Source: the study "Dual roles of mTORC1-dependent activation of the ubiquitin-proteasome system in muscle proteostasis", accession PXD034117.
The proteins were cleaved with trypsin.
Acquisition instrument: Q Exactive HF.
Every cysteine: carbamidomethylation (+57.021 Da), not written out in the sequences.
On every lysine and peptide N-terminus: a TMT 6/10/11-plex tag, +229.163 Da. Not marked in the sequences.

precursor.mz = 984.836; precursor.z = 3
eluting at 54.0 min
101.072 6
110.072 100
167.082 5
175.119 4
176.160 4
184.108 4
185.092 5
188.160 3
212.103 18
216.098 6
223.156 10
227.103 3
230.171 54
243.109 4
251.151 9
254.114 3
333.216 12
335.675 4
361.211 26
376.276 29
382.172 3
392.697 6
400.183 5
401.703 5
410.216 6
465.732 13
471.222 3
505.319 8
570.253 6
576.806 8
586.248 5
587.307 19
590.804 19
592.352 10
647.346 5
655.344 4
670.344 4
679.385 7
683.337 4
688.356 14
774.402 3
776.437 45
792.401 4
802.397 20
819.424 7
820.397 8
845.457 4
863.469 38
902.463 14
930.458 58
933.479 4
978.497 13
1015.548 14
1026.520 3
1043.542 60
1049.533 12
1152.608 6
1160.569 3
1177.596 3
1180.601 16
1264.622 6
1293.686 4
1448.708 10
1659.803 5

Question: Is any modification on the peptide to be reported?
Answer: Negative.

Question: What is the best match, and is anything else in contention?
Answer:
1) MPETNQLHLPNPSSQADSPSSEK (almost certain)

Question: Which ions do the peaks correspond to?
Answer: imm. H at 110.072 | b7 at 1043.542 | b6 at 930.458 | whole tag at 230.171 | y5 at 776.437 | y6 at 863.469 | y1 at 376.276 | b1 at 361.211 | b5 at 802.397 | b8^2+ at 590.804 | b3 at 587.307 | PN internal at 212.103 | b8 at 1180.601 | a7 at 1015.548 | b4 at 688.356 | a6 at 902.463 | y7 at 978.497 | a1 at 333.216 | y8 at 1049.533 | y3 at 592.352 | y12 at 1448.708 | LH-28 internal at 223.156 | LH internal at 251.151 | y2 at 505.319 | y4 at 679.385 | a8 at 1152.608 | PETNQ internal at 570.253 | TN internal at 216.098 | y10 at 1264.622 | imm. Q at 101.072 | PSSQAD internal at 586.248 | PS internal at 185.092 | y14 at 1659.803 | PS-18 internal at 167.082 | b9^2+ at 647.346 | PSSQ internal at 400.183 | b4-18 at 670.344 | PETNQL internal at 683.337 | PN-28 internal at 184.108 | NQ internal at 243.109 | b9 at 1293.686 | y6-18 at 845.457 | y9 at 1177.596 | b7-17 at 1026.520 | y9-17 at 1160.569 | PE internal at 227.103 | a5 at 774.402 | PSSQA internal at 471.222

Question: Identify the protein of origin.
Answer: LIM and calponin homology domains-containing protein 1 (Limch1, Q3UH68), residues 734 to 756.

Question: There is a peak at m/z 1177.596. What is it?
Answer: The ion y9 accounts for m/z 1177.596: the last 9 residues (QADSPSSEK), charge 1+.

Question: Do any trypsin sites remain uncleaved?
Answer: Missed cleavages: none.